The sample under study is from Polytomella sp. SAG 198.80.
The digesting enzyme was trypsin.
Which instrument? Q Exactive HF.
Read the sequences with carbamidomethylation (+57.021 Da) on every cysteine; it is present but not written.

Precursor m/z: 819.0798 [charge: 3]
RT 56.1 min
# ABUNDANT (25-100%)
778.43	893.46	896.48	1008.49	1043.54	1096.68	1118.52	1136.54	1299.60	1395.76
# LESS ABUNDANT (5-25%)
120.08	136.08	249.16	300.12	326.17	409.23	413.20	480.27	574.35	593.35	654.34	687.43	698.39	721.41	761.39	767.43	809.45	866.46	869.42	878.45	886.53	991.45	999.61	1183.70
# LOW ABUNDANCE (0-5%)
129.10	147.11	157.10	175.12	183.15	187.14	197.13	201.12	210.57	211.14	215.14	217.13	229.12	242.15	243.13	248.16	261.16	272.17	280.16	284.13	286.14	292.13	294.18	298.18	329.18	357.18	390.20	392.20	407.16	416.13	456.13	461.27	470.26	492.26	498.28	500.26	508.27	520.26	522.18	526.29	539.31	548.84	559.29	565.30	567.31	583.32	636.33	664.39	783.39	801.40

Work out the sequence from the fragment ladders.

The uncharged mass of the precursor at m/z 819.0798 (3+) is 2454.218 Da.

y ladder (C-terminus first), start = water + proton (19.018):
y1 175.12: +156.10 = R
y3 409.23: +234.11 = a gap, perhaps A + Y, or F + S, or H + P
y4 480.27: +71.04 = A
y5 593.35: +113.08 = L/I
y6 664.39: +71.04 = A
y7 721.41: +57.02 = G
y8 778.43: +57.02 = G
y9 893.46: +115.03 = D
y10 1008.49: +115.03 = D
y11 1136.54: +128.05 = Q
y12 1299.60: +163.06 = Y
Final y -> MH+: 1155.62 = a stretch of undetermined residues

Starting from a proton (1.007), the b series reads from the N-terminus:
b? 298.18: +297.17 = a stretch of undetermined residues
b? 413.20: +115.02 = D
b? 526.29: +113.09 = L/I
b? 654.34: +128.05 = a gap, perhaps Q, or A + G
b? 767.43: +113.09 = L/I
b? 896.48: +129.05 = E
b? 1043.54: +147.06 = F

Between the cleavages of b 1043.54 and y 1299.60, by the precursor mass: 113.09 = L/I

Together the steps give [297.17 Da]DL[128.05 Da]LEFLYQDDGGALA[234.11 Da]R, with each open stretch written as its mass. Read L as L or I.

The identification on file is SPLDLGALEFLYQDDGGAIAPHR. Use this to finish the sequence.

297.17 = SPL (calculated 297.169)
128.05 = GA (calculated 128.059)
234.11 = PH (calculated 234.112)
Total: 2454.218 Da calculated, 2454.218 Da from the precursor.

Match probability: 99%
Interpreted peaks:
- 120.08: Imm-F
- 136.08: Imm-Y
- 157.10: a2
- 175.12: y1
- 183.15: internal-PL-CO
- 201.12: internal-LD-CO
- 211.14: internal-PL
- 215.14: internal-LE-CO
- 229.12: internal-LD
- 242.15: internal-LGA
- 243.13: internal-LE
- 261.16: internal-FL
- 280.16: b3-H2O
- 286.14: internal-DLG
- 292.13: internal-YQ
- 298.18: b3
- 326.17: internal-PLD
- 357.18: internal-DLGA
- 390.20: internal-LEF
- 392.20: y3-NH3
- 407.16: internal-YQD
- 409.23: y3
- 413.20: b4
- 480.27: y4
- 508.27: b5-H2O
- 522.18: internal-YQDD
- 526.29: b5
- 565.30: b6-H2O
- 567.31: internal-PLDLGA
- 593.35: y5
- 636.33: b7-H2O
- 654.34: b7
- 664.39: y6
- 721.41: y7
- 767.43: b8
- 778.43: y8
- 878.45: b9-H2O
- 893.46: y9
- 896.48: b9
- 991.45: y10-NH3
- 1008.49: y10
- 1043.54: b10
- 1136.54: y11
- 1299.60: y12